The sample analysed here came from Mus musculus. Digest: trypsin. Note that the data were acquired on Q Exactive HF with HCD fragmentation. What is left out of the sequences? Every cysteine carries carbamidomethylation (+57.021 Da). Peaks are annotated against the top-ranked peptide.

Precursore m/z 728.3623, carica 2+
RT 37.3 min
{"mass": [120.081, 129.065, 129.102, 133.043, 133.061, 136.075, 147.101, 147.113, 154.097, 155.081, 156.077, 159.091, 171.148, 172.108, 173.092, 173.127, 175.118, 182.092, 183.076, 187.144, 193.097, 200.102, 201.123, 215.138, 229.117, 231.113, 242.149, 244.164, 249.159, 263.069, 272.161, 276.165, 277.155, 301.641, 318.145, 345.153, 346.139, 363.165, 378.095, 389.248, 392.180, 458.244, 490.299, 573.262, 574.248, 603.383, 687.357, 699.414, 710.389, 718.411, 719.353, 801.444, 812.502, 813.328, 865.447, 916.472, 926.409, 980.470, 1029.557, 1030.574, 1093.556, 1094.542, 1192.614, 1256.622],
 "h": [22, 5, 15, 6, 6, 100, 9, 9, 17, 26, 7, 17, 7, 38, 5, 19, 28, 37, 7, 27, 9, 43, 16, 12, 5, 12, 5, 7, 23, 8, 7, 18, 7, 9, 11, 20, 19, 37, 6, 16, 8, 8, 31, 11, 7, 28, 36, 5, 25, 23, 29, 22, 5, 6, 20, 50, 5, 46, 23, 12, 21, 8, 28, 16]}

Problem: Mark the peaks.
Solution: 175.118 is y1 +R, 276.165 is y2 +T, 389.248 is y3 +L, 490.299 is y4 +T, 603.383 is y5 +L, 718.411 is y6 +D, 865.447 is y7 +M[+15.9949], 980.470 is y8 +D, 1093.556 is y9 +L, 1256.622 is y10 +Y, 200.102 is b2 +QA, 363.165 is b3 +Y, 801.444 is y7-64, 916.472 is y8-64, 1029.557 is y9-64, 1192.614 is y10-64, 182.092 is b2-18, 183.076 is b2-17, 345.153 is b3-18, 346.139 is b3-17, 458.244 is b4-18, 573.262 is b5-18, 574.248 is b5-17, 172.108 is a2, 719.353 is p-18(2+), 187.144 is int(LT-28), 201.123 is int(LD-28), 215.138 is int(LT), 229.117 is int(LD), 249.159 is int(YL-28), 263.069 is int(DM[+15.9949]), 277.155 is int(YL), 378.095 is int(DM[+15.9949]D), 392.180 is int(YLD), 136.075 is immonium Y

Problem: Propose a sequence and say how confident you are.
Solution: QAYLDM[+15.9949]DLTLTR
P(correct): 99%

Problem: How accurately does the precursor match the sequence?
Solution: Theory gives m/z 728.3610; the error is then +1.7 ppm.

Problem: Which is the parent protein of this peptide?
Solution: Reticulon-2 (Rtn2, O70622), residues 341 to 352.